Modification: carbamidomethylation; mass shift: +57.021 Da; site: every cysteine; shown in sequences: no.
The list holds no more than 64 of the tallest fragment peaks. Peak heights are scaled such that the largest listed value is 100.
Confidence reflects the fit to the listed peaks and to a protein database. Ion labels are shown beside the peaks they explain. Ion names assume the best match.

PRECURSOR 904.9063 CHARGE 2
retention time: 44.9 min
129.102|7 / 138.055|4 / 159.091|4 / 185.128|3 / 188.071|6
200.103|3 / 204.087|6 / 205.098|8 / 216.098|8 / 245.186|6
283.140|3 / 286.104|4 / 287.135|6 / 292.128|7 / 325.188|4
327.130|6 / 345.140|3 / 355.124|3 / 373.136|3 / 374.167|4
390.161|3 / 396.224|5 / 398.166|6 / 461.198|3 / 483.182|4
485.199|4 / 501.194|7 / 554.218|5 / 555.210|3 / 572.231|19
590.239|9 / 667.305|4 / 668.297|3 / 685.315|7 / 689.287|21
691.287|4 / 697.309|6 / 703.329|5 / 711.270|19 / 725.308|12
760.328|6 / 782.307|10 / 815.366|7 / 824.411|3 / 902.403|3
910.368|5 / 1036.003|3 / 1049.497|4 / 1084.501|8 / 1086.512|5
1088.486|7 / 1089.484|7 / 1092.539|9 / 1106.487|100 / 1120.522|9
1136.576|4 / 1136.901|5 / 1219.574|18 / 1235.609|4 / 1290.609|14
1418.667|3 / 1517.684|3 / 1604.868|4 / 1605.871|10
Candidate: no confident match

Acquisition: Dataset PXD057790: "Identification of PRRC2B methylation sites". Source organism: Homo sapiens. The study asks whether arginines in the RG-rich regions of the human RNA-binding protein PRRC2B are methylated. HA-tagged PRRC2B was immunoprecipitated from transfected HEK 293T cells, digested with chymotrypsin and analysed by LC-MS/MS to map methylated arginines. Experimental condition: strain: HEK 293T; extract: chymotrypsin digest. Digestion: chymotrypsin. Which instrument and fragmentation? Q Exactive and HCD.